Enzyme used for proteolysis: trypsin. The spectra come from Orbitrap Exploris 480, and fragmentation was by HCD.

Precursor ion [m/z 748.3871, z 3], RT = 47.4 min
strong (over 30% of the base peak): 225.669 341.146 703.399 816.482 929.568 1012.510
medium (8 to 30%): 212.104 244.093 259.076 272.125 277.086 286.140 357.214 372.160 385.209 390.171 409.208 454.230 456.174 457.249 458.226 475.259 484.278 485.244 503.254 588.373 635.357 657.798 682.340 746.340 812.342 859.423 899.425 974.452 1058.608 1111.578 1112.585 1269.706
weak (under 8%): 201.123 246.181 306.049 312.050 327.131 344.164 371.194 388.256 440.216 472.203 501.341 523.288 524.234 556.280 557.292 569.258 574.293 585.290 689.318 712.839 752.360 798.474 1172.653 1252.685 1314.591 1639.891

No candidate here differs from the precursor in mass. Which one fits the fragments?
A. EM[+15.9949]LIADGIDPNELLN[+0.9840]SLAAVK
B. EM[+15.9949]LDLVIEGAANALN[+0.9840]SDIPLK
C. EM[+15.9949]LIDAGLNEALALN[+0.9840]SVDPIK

Choose A, EM[+15.9949]LIADGIDPNELLN[+0.9840]SLAAVK. Per candidate, the matched b and y ions number 20 for A, 2 for B and 6 for C.

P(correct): 99%
Annotated peaks:
201.123  internal SL
212.104  internal PN
244.093  internal NE
246.181  y2
259.076  b2-H2O
277.086  b2
286.140  internal DGI
327.131  internal DPN
341.146  internal PNE
372.160  b3-H2O
388.256  y4
390.171  b3
440.216  internal IDPN
454.230  internal PNEL
456.174  internal DPNE
475.259  a4
485.244  b4-H2O
501.341  y5
503.254  b4
556.280  b5-H2O
574.293  b5
588.373  y6
635.357  y12++
682.340  b7-CH4SO
689.318  b6
703.399  y7
746.340  b7
798.474  y8-H2O
816.482  y8
859.423  b8
929.568  y9
974.452  b9
1058.608  y10
1172.653  y11
1252.685  y12-NH3
1269.706  y12
1314.591  b12